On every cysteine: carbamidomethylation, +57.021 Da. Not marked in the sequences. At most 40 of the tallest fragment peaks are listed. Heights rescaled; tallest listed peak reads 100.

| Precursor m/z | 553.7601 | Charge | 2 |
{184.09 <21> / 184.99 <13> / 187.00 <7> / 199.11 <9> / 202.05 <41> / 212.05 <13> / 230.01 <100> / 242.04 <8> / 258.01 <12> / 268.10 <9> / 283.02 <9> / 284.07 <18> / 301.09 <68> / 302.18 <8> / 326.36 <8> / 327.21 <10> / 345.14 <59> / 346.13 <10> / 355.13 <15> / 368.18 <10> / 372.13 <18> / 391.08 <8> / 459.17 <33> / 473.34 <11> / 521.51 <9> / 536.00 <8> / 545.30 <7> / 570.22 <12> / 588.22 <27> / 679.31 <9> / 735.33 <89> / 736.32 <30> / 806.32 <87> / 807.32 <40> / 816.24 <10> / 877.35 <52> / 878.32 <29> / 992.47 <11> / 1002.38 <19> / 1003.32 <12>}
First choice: NDAAFENPTK - 99%
Chemical formula: C47H71N13O18; Theoretical neutral mass: 1105.5040 Da; Share of listed intensity explained: 80%; Backbone bonds with an ion: 7 of 9; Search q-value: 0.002; Source protein: Carbamate kinase (arcC, D6GSH7); Residues: 117-126; Observed mass: 1105.506 Da; Stretches of unproven order: P8-K10
Peaks accounted for: 230.01 (b2), 735.33 (y6), 806.32 (y7), 301.09 (b3), 345.14 (y3), 877.35 (y8), 202.05 (a2), 807.32 (y7+i), 459.17 (y4), 736.32 (y6+i), 878.32 (y8+i), 588.22 (y5), 284.07 (b3-17), 372.13 (b4), 355.13 (b4-17), 212.05 (b2-18), 570.22 (y5-18), 992.47 (y9), 327.21 (y3-18), 368.18 (y6^2), 283.02 (b3-18)

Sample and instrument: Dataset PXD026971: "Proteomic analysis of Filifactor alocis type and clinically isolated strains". Origin (species): Filifactor alocis. The study compares the whole proteomes of a Filifactor alocis reference strain and nine clinical oral isolates by label-free quantification, in triplicate cultures per strain. Strains carrying the RTX toxin gene ftxA are compared with strains lacking it. Experimental condition: material: cells; medium: fastidious anaerobe agar; time: 3 days; extract: tryptic digest (PreOmics iST). Peptides were generated by digestion with trypsin. The instrument in this experiment was Orbitrap Fusion; ions were fragmented by HCD. Fragments were measured at unit resolution, so match them within 0.5 m/z.